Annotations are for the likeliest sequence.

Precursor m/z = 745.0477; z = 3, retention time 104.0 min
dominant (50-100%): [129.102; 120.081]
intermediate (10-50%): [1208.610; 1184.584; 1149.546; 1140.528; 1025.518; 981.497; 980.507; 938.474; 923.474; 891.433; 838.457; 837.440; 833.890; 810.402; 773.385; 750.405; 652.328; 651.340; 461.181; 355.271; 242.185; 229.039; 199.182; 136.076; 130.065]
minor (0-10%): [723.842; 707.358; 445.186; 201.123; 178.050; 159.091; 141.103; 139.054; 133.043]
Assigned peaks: 120.081 = immonium F | 129.102 = y1-H2O | 136.076 = immonium Y | 242.185 = y2-H2O | 651.340 = y5 | 750.405 = y6 | 810.402 = b6 | 837.440 = y7 | 923.474 = b7 | 938.474 = y8 | 980.507 = b8 | 1025.518 = y9 | 1140.528 = y10 | 1208.610 = b10
Peptide call: KFLYEELGLDSTSVFEDLK
Posterior probability: 0.99
Other possibilities: none
Calculated monoisotopic mass: 2232.1202 Da
Precursor mass error: +0.5 ppm
Intensity explained: 61%
Protein: Prolyl endopeptidase-like (PREPL, Q4J6C6)
Species: Homo sapiens
Neutral mass: 2232.121 Da

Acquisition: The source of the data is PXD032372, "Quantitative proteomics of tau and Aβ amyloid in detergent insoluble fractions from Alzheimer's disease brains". Species of origin: Homo sapiens. The protease here was Lys-N. Acquisition details: instrument Orbitrap Eclipse, fragmentation HCD.